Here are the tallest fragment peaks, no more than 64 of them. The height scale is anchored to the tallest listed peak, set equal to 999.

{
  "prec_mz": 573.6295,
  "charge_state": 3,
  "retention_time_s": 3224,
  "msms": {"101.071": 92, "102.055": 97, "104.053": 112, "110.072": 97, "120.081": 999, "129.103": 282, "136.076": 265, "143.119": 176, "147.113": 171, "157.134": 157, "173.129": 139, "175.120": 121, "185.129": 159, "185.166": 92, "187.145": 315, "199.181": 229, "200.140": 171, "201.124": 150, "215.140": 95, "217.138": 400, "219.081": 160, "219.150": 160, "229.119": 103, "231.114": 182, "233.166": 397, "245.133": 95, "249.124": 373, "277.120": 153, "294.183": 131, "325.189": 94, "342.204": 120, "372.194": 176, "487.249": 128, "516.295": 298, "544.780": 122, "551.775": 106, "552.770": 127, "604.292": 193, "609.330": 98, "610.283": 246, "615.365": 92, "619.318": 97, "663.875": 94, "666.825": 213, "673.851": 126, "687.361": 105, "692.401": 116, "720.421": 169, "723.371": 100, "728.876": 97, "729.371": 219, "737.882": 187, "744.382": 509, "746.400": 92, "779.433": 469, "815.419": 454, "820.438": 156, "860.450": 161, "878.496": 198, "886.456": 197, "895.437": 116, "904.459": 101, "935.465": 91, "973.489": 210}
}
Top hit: MLQEAVDSLLDNSRK
Assignment confidence: 90%
Competing matches: -
Precursor mass error: -0.1 ppm | Order not shown by the fragments: M1-L2, A5-L10, D11-R14
Marked peaks:
y1: 147.113
y5: 619.318
y11(2+): 609.330
y12(2+): 673.851
y13(2+): 737.882
b2: 245.133
y1-18: 129.103
y13-18(2+): 728.876
y13-17(2+): 729.371
a2: 217.138
Imm-Q: 101.071
Imm-E: 102.055
Imm-M: 104.053

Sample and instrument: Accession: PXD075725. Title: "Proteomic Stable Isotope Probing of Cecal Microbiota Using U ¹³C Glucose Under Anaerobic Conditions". Sample details: organism: mouse cecal microbiota; treatment: 100% U-13C glucose labelling; medium: deoxygenated M9 medium with 0.3 g/L sodium thioglycolate; setting: anaerobic incubation. Protease for the digest: trypsin. Instrument: Orbitrap Fusion Lumos; fragmentation: HCD.